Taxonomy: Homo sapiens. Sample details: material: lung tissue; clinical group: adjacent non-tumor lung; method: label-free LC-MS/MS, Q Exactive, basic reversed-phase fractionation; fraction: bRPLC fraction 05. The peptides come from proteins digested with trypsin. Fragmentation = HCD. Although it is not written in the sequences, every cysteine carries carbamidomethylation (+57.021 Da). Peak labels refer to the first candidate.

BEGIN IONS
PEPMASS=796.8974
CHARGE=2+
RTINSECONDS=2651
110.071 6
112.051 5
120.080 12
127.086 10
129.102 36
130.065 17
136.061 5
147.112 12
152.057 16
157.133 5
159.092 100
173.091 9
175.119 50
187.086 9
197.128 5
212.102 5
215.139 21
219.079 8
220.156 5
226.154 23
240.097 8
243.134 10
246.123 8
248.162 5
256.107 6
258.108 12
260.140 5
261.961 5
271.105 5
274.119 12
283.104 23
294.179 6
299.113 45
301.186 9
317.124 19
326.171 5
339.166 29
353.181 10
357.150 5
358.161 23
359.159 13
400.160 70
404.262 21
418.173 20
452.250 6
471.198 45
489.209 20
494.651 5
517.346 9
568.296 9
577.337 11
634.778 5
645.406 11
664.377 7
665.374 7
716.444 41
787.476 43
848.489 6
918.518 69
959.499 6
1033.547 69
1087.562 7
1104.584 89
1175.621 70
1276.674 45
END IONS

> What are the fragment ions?
immonium W (159.092) | int. TA (173.091) | y1 (175.119) | int. IT-H2O (197.128) | int. IT (215.139) | int. AAD (258.108) | b2-H2O (299.113) | b2 (317.124) | int. TAAD (359.159) | b3-H2O (400.160) | y3 (404.262) | b3 (418.173) | b4-H2O (471.198) | b4 (489.209) | y4 (517.346) | y5 (645.406) | y6 (716.444) | y7 (787.476) | y8 (918.518) | y9 (1033.547) | y10-NH3 (1087.562) | y10 (1104.584) | y11 (1175.621) | y12 (1276.674)

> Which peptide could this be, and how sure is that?
(carb)-SWTAADMAAQITKR
Conf.: 0.99

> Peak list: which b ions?
b2, b3 and b4.